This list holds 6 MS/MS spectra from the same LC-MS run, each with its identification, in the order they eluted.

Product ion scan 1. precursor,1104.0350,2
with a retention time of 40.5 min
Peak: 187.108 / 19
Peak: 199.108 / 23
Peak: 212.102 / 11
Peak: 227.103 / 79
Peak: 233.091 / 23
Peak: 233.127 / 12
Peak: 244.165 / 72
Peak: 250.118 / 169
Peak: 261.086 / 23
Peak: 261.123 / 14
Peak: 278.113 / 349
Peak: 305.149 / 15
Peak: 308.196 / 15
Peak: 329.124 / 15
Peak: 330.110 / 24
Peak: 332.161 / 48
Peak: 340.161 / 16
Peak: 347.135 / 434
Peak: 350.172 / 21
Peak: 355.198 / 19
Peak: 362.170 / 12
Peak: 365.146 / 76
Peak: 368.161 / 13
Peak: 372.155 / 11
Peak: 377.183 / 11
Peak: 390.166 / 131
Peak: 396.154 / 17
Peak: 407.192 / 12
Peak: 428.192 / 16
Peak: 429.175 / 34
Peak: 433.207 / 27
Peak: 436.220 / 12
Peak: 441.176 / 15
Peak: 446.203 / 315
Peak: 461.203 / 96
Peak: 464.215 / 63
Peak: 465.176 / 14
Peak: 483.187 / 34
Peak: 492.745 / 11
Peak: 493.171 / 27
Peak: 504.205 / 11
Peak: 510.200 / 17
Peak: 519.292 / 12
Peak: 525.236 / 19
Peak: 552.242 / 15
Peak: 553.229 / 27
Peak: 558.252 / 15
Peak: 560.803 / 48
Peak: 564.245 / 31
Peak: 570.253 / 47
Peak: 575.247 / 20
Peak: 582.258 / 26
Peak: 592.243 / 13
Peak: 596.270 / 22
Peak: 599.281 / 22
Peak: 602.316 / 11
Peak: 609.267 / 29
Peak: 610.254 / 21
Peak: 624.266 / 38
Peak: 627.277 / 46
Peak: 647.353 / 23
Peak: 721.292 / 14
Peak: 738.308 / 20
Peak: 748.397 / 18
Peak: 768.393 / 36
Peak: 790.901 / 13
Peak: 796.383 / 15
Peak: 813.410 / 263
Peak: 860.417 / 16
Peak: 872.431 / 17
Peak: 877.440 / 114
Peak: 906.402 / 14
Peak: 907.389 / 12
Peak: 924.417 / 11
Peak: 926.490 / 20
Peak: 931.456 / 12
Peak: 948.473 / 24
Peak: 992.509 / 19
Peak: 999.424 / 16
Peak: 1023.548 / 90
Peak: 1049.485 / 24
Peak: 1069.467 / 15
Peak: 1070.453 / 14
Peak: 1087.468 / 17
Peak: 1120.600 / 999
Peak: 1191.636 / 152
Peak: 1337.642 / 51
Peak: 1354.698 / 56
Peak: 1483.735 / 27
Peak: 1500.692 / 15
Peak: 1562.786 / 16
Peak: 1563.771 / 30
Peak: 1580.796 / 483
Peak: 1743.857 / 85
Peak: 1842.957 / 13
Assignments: 1120.60 y10; 1580.80 y14; 347.14 b3-H2O; 278.11 b2; 446.20 b4-H2O; 813.41 y7; 250.12 a2; 1191.64 y11; 390.17 int. YPE; 461.20 int. PEYA; 1023.55 y9; 1743.86 y15; 227.10 int. PE; 365.15 b3; 244.17 y2; 464.22 b4; 1354.70 y12; 332.16 int. YAP; 560.80 y10 2+; 570.25 int. PNQTE; 627.28 b5; 1563.77 y14-NH3; 609.27 b5-H2O; 553.23 int. YPEY; 1483.74 y13; 261.09 b2-NH3; 199.11 int. PE-CO; 647.35 int. PPLPNQ; 599.28 a5; 610.25 b5-NH3; 350.17 int. YSV; 926.49 y8; 187.11 int. SV; 355.20 y3-H2O; 872.43 y15 2+; 1087.47 b9; 1562.79 y14-H2O; 340.16 int. PNQ; 1069.47 b9-H2O; 796.38 y7-NH3; 558.25 int. PEYAP; 308.20 int. PPL; 1070.45 b9-NH3; 261.12 int. YP; 790.90 y14 2+; 519.29 int. PPLPN; 436.22 a4; 233.13 int. YP-CO; 372.16 int. YPE-H2O; 602.32 y5; 212.10 int. PN
Best candidate: NYSVYPEYAPPLPNQTEPK
Assignment confidence: 0.99
Mass error: -1.3 ppm

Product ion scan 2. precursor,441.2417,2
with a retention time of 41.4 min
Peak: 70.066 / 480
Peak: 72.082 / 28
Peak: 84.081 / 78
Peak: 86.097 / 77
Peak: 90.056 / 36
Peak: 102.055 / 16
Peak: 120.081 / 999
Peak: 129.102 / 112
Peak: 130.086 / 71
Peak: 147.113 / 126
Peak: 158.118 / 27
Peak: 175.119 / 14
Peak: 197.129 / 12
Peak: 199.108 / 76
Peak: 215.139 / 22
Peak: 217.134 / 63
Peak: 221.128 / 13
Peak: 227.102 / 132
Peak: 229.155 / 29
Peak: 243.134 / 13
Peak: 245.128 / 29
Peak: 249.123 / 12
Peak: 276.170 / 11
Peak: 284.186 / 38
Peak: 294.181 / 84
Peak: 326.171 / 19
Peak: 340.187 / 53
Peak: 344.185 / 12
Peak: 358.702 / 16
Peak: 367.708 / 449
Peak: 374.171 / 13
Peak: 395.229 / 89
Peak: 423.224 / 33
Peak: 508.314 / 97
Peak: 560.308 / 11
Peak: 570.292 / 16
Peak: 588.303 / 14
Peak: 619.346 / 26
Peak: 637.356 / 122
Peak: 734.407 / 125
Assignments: 120.08 immonium F; 70.07 immonium P; 367.71 y6 2+; 227.10 int. PE; 147.11 y1; 734.41 y6; 637.36 y5; 129.10 y1-H2O; 508.31 y4; 395.23 y3; 294.18 y2; 84.08 immonium K-NH3; 86.10 immonium L/I; 199.11 int. PE-CO; 130.09 y1-NH3; 217.13 a2; 340.19 int. PEI; 245.13 b2; 619.35 y5-H2O; 215.14 int. IT; 570.29 b5-H2O; 358.70 y6-H2O 2+; 102.06 immonium E; 588.30 b5; 374.17 b3; 243.13 int. EI; 221.13 int. TF-CO; 197.13 int. IT-H2O; 249.12 int. TF; 276.17 y2-H2O; 560.31 a5
Best candidate: FPEITFK
Assignment confidence: 0.99
Mass error: -0.7 ppm

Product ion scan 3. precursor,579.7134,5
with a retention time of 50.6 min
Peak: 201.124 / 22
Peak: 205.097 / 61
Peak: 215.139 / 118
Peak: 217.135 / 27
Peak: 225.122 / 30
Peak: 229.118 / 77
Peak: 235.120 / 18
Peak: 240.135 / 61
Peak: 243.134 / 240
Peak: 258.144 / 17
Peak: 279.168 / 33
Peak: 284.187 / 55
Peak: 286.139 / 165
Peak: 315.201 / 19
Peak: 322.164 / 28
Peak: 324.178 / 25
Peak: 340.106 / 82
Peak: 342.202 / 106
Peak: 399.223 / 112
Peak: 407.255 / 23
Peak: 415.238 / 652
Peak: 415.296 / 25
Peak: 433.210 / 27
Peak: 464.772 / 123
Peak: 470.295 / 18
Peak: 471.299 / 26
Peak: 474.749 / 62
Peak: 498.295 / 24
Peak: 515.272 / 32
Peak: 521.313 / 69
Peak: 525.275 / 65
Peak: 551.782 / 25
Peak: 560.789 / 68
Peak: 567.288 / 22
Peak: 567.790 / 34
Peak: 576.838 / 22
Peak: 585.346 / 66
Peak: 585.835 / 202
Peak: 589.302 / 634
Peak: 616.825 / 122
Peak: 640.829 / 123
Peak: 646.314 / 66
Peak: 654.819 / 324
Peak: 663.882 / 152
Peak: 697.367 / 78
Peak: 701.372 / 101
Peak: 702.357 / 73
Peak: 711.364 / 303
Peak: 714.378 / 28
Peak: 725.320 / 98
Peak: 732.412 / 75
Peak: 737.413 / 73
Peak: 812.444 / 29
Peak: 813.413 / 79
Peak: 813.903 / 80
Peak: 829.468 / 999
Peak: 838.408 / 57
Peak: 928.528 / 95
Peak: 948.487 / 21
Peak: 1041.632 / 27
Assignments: 829.47 y7; 415.24 y7 2+; 589.30 b12 2+; 654.82 b13 2+; 711.36 b14 2+; 243.13 int. EL; 585.84 y10 2+; 286.14 int. GVE; 663.88 y12 2+; 464.77 y8 2+; 215.14 int. EL-CO; 399.22 int. GVEL; 342.20 int. VEL; 928.53 y8; 813.41 b16 2+; 229.12 int. VE; 732.41 y6; 702.36 b14-H2O 2+; 737.41 y13 2+; 521.31 y9 2+; 560.79 b11 2+; 646.31 b13-NH3 2+; 585.35 y5; 525.28 b10 2+; 474.75 b9 2+; 205.10 int. FG; 240.14 b2-H2O; 515.27 int. PFNR; 225.12 int. EL-H2O; 812.44 y7-NH3; 714.38 b7; 433.21 int. FGVE; 1041.63 y9; 471.30 y4; 551.78 b11-H2O 2+; 201.12 y2-NH3; 576.84 y10-H2O 2+; 948.49 b9; 315.20 y3; 235.12 int. PH; 258.14 b2
Best candidate: KETGINAPHTAGMLFGVELVPFNRPAK
Assignment confidence: 0.99
Mass error: +1.2 ppm

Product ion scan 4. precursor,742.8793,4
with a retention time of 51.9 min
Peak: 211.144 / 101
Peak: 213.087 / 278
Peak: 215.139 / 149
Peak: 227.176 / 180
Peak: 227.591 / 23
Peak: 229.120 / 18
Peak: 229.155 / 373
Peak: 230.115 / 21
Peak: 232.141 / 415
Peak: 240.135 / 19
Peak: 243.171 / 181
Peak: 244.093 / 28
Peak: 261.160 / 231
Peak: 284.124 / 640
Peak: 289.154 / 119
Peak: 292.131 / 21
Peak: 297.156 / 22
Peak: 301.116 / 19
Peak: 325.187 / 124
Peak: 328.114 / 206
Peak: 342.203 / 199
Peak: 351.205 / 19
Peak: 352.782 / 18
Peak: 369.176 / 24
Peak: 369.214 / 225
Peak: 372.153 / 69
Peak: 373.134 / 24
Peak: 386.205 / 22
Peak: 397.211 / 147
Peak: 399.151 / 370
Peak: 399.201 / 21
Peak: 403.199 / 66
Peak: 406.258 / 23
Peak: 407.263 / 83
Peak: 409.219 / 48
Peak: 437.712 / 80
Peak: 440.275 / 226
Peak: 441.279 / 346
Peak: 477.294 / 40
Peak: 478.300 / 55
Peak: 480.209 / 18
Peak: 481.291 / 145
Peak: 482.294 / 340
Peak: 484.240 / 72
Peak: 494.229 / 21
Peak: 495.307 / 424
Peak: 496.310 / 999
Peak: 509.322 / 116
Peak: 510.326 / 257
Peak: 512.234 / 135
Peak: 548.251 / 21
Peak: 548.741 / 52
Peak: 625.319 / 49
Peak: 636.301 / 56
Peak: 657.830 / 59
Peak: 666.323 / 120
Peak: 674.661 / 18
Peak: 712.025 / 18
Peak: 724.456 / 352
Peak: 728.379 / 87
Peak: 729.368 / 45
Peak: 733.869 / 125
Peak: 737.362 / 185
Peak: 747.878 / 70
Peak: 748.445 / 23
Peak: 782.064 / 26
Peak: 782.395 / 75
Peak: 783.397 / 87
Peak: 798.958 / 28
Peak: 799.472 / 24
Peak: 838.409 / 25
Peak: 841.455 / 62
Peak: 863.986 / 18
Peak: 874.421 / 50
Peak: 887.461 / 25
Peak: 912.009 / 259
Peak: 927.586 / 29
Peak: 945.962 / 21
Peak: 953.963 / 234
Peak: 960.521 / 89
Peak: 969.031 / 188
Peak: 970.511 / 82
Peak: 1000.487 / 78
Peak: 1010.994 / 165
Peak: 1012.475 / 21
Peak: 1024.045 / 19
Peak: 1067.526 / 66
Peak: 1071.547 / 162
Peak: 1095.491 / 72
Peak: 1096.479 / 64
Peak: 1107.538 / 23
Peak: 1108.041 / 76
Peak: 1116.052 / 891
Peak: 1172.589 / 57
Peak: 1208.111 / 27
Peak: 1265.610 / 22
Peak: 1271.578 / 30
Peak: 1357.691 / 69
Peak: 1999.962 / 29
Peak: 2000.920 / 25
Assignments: 1116.05 y20 2+; 284.12 int. PDA; 232.14 y2; 399.15 int. DPDA; 953.96 y17 2+; 328.11 int. DPD; 342.20 b3; 737.36 y7; 227.18 b2; 1010.99 y18 2+; 397.21 int. PDAI; 325.19 int. PLN; 666.32 y6; 437.71 y8 2+; 1067.53 y19 2+; 1172.59 y21 2+; 636.30 y11 2+; 874.42 y8; 625.32 b6; 1271.58 y11; 1208.11 y22 2+; 782.06 y21 3+; 369.18 y7 2+; 1107.54 y20-NH3 2+; 1265.61 y23 2+; 494.23 y4; 548.25 y5-NH3; 712.03 y19 3+
Best candidate: LLDPDAIPLNPGLRPDAYYHATAFDGR
Assignment confidence: 0.99
Mass error: +0.1 ppm

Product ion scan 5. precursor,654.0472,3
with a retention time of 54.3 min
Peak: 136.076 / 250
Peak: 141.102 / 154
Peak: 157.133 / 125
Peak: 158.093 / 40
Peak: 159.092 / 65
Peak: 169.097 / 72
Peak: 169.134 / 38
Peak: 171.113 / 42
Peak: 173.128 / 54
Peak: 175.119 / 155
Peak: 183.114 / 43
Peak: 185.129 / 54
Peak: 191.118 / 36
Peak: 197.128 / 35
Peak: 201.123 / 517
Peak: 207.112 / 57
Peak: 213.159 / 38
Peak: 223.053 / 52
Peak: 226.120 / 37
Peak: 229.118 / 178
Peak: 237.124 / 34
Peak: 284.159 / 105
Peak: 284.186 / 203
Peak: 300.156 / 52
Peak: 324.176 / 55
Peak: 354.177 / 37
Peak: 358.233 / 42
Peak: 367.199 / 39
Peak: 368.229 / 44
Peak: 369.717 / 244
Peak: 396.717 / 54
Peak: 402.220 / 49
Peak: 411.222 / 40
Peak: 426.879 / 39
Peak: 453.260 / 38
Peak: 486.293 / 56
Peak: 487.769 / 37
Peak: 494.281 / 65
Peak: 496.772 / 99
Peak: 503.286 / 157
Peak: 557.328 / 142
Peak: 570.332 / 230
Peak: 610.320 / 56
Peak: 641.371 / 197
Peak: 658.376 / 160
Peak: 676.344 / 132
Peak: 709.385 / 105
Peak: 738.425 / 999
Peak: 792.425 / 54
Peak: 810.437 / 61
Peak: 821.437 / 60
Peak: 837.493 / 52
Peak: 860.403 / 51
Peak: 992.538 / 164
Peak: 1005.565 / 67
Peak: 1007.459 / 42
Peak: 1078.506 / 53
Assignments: 738.43 y8; 369.72 y8 2+; 570.33 y6; 641.37 y7; 992.54 b11-H2O; 175.12 y1; 284.16 int. PSV; 709.39 b8; 810.44 b9; 610.32 b7; 792.43 b9-H2O; 837.49 y9; 368.23 y3-NH3; 171.11 a2; 158.09 y1-NH3; 226.12 int. GAP; 354.18 int. PAGGA
Best candidate: TPVGAPSVTLSLVPAGGAPLR
Assignment confidence: 0.90
Mass error: +2.3 ppm

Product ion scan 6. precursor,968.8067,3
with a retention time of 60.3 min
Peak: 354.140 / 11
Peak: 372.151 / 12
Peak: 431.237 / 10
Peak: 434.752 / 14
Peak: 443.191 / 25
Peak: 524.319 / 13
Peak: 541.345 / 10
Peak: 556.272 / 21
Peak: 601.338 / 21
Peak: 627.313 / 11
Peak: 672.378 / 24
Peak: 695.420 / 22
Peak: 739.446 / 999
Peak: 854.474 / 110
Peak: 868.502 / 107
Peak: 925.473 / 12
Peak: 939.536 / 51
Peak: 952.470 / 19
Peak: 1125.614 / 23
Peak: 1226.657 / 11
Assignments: 868.50 y9; 939.54 y10; 443.19 b6; 672.38 y7; 1125.61 y11; 601.34 y6; 556.27 b7; 434.75 y9 2+; 372.15 b5; 354.14 b5-H2O; 1226.66 y12; 627.31 b8; 431.24 y4
Best candidate: DAGGAALASAEVYDATTNTWAPVAGLAQGR
Assignment confidence: 0.90
Mass error: -2.3 ppm

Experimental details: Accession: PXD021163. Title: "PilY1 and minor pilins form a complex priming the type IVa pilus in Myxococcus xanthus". The sample under study is from Myxococcus xanthus DK 1622. Cells lysed in 2% SLS at 95 °C, reduced (TCEP), alkylated (iodoacetamide), acetone precipitated, trypsin digested, C18 desalted; nanoLC C18 120 min gradient on Q Exactive Plus, data-dependent MS/MS, label-free quantification (iBAQ). Experimental condition: strain: DK1622 derivative. Digestion: trypsin.